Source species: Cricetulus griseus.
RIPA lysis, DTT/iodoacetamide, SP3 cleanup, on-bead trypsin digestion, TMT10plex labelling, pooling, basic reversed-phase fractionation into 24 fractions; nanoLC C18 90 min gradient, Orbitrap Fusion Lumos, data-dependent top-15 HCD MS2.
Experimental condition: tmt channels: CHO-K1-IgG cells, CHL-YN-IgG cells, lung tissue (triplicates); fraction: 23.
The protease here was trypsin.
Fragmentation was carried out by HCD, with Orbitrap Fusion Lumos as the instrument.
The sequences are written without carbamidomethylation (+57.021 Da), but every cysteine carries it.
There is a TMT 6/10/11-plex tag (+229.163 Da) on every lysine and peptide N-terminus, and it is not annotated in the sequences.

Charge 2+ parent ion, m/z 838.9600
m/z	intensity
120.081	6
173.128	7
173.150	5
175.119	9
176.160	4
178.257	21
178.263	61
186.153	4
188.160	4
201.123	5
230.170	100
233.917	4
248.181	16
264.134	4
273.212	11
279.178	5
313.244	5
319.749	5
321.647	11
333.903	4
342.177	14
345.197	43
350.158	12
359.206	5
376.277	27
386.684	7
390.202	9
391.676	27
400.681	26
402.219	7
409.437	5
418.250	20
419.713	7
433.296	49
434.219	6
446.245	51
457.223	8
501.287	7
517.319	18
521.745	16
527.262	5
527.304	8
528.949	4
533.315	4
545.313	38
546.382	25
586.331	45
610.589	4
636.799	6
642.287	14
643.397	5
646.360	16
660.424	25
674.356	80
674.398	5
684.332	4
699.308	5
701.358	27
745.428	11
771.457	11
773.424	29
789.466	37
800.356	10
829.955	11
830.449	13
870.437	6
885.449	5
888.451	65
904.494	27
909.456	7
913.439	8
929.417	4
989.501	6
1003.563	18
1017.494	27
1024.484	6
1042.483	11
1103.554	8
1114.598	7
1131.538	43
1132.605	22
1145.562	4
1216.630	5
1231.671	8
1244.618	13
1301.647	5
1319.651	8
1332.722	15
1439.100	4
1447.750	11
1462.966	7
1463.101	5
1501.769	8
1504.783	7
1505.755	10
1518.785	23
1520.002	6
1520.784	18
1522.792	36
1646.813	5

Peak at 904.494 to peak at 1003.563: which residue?
The gap is 99.069, which matches valine (V), residue mass 99.068.

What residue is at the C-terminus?
K (lysine).

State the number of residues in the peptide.
A total of 11 residues.

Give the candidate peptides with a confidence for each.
{"DTVEVDENLGK": "99%"}

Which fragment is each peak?
173.128  internal-TV-CO
201.123  internal-TV
230.170  intact tag
345.197  b1
376.277  y1
418.250  a2
433.296  y2
446.245  b2
517.319  a3
527.304  b3-H2O
545.313  b3
546.382  y3
643.397  y4-NH3
646.360  a4
660.424  y4
674.356  b4
745.428  a5
771.457  y5-H2O
773.424  b5
789.466  y5
829.955  prec-H2O(2+)
830.449  prec-NH3(2+)
870.437  b6-H2O
888.451  b6
904.494  y6
989.501  a7
1003.563  y7
1017.494  b7
1114.598  y8-H2O
1131.538  b8
1132.605  y8
1216.630  a9
1231.671  y9
1244.618  b9
1301.647  b10
1332.722  y10